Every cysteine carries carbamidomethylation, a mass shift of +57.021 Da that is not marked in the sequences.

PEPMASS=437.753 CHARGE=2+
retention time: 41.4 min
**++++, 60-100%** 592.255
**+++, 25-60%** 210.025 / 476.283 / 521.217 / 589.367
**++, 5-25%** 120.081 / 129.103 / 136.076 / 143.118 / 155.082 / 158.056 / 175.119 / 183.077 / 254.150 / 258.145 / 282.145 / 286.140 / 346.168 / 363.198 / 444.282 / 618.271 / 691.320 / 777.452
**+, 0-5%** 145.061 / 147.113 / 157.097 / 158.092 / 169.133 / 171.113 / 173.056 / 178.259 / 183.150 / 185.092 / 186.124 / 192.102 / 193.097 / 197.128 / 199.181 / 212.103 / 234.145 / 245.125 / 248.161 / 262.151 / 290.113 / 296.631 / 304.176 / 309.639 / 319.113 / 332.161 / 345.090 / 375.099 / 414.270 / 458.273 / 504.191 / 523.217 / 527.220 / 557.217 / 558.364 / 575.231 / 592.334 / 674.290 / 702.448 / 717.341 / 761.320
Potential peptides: {"DGLILTSR": "firm, 99%"}
Modified residues: none
Elemental formula: C37H67N11O13
Share of listed intensity explained: 31%
Protein match: Parkinson disease protein 7 homolog (Park7, Q99LX0)
Organism: Mus musculus
Stretches of unproven order: D1-G2
Fragment annotation: 476.283 is y4, 589.367 is y5, 286.140 is b3, 175.119 is y1, 363.198 is y3, 258.145 is a3, 173.056 is b2, 245.125 is y2-NH3, 262.151 is y2, 458.273 is y4-H2O, 158.092 is y1-NH3, 702.448 is y6, 145.061 is a2

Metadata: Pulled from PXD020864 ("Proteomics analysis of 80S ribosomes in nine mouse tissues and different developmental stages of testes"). Taxonomy: Mus musculus. The sample: material: kidney; time: adult; extract: 80S ribosome (monosome) proteins. The proteins had been digested by trypsin. MS/MS on Orbitrap Fusion Lumos, fragmentation by HCD.